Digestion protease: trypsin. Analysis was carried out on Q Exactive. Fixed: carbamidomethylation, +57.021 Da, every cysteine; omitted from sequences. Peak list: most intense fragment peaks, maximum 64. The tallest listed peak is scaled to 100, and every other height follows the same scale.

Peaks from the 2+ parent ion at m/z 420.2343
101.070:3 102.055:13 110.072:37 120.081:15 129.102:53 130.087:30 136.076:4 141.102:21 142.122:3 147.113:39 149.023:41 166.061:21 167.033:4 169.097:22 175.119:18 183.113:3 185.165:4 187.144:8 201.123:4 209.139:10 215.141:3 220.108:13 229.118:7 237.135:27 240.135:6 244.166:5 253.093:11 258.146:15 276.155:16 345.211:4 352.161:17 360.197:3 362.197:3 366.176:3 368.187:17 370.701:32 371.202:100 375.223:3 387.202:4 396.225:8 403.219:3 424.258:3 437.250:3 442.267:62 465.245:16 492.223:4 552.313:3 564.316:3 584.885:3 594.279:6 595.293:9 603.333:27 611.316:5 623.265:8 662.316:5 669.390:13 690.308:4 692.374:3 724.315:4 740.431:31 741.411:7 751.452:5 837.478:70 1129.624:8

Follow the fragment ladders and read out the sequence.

The precursor has m/z 420.2343 and charge 2+, which gives a neutral mass of 838.454 Da.

We read the y series from the C-terminus, starting from water plus a proton (19.018):
y1 147.113: +128.095 = K
y2 276.155: +129.042 = E
y3 375.223: +99.068 = V
y5 603.333: +228.110 = possibly D + L/I, or E + V, or M + P (order not shown)
Taking the last y ion from MH+ leaves 236.13 = possibly H + V (order not shown)

b series, N-terminal end first, starting from the mass of a proton (1.007):
b2 237.135: +236.128 = possibly H + V (order not shown)
b3 352.161: +115.026 = D
b4 465.245: +113.084 = L/I
b5 564.316: +99.071 = V
MH+ less water exceeds the last b ion by 257.13, corresponding to possibly A + W, or E + K, or R + T (order not shown)

That gives {236.128}DLVEK; these steps do not settle the rest. I and L are not distinguished.

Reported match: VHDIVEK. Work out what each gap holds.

- VH: calculated 236.127, observed 236.128
Total: 838.455 Da calculated, 838.454 Da from the precursor.

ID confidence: 0.99
Assignments: 102.055 imm. E, 110.072 imm. H, 129.102 y1-H2O, 130.087 y1-NH3, 147.113 y1, 209.139 a2, 237.135 b2, 258.146 y2-H2O, 276.155 y2, 352.161 b3, 366.176 int. HDI, 370.701 y6++, 375.223 y3, 437.250 a4, 465.245 b4, 564.316 b5, 603.333 y5